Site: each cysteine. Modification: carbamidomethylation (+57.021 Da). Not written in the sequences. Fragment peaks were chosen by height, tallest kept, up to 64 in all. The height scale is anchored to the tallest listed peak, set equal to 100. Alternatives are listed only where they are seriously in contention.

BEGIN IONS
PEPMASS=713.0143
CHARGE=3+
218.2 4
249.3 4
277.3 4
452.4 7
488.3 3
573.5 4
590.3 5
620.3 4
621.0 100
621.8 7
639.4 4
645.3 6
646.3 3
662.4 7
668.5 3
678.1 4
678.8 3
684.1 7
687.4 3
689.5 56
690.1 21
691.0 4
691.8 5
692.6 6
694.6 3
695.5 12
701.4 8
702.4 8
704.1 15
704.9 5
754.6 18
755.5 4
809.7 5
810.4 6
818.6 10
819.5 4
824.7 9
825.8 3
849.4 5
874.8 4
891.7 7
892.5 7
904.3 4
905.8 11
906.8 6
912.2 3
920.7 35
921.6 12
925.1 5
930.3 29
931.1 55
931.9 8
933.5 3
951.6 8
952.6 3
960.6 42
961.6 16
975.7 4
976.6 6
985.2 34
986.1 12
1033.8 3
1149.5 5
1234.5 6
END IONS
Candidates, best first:
1. APEGFQATTSEDLKELSDAK	99%
Mass error: -0.6 ppm
Bonds covered: 9 of 19
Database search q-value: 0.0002
Observed mass: 2136.021 Da
Residues whose order the peaks leave open: G4-F5, T9-K14, E15-D18, A19-K20
Assignments: 218.2 (y2) | 645.3 (y6-17) | 646.3 (y6-17 M+1) | 662.4 (y6) | 668.5 (y12^2+) | 689.5 (y19^3+) | 701.4 (b7) | 754.6 (y14^2+) | 818.6 (y15^2+) | 920.7 (y17^2+) | 951.6 (b18-18^2+) | 960.6 (b18^2+) | 985.2 (y18^2+) | 1033.8 (y19^2+)

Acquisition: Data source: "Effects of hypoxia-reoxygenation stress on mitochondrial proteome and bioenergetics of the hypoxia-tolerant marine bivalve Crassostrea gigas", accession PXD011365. Species: Magallana gigas. Experimental condition: material: gill mitochondria; extract: phosphoprotein-enriched mitochondrial proteins. Proteins were subjected to digestion with trypsin. Fragment masses are of low resolution, good to about 0.5 m/z.